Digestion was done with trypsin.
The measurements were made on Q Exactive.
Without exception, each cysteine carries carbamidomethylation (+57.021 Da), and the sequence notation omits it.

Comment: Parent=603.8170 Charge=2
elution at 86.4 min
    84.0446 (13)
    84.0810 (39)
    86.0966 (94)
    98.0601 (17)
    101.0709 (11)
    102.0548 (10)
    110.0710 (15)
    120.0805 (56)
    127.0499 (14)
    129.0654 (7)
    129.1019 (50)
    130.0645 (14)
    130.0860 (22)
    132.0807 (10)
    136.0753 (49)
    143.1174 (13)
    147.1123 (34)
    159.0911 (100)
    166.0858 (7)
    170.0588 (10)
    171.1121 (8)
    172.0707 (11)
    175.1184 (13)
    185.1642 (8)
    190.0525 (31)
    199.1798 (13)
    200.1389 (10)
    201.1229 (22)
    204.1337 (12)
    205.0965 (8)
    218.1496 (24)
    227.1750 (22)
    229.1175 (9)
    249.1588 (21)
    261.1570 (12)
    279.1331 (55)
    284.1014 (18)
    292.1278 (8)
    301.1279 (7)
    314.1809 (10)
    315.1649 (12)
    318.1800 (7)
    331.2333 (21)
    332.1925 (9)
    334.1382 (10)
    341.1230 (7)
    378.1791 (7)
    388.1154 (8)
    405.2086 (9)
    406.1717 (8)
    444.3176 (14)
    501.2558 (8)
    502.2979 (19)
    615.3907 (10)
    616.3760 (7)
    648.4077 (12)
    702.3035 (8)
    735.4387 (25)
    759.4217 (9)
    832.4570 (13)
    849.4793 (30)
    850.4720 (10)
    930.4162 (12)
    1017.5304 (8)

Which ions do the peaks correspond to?
84.0810 is imm K-NH3 | 86.0966 is imm L/I | 120.0805 is imm F | 129.1019 is y1-H2O | 130.0860 is y1-NH3 | 147.1123 is y1 | 159.0911 is imm W | 172.0707 is b2 | 199.1798 is internal IL-CO | 200.1389 is y2-H2O | 201.1229 is y2-NH3 | 205.0965 is internal GF | 218.1496 is y2 | 227.1750 is internal IL | 261.1570 is internal FI | 292.1278 is internal SGF | 301.1279 is internal NW | 318.1800 is internal GFI | 331.2333 is y3 | 341.1230 is b3-NH3 | 406.1717 is internal NSGF | 444.3176 is y4 | 648.4077 is y6 | 735.4387 is y7 | 832.4570 is y8-NH3 | 849.4793 is y8

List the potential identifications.
GNWNSGFILAK, very strong, 99%

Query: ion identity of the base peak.
m/z 159.0911, ion imm W, the immonium ion of tryptophan.

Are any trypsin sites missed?
Missed sites: 0.

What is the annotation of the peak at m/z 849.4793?
m/z: 849.4793 | Ion: y8 | Description: the last 8 residues (NSGFILAK), charge 1+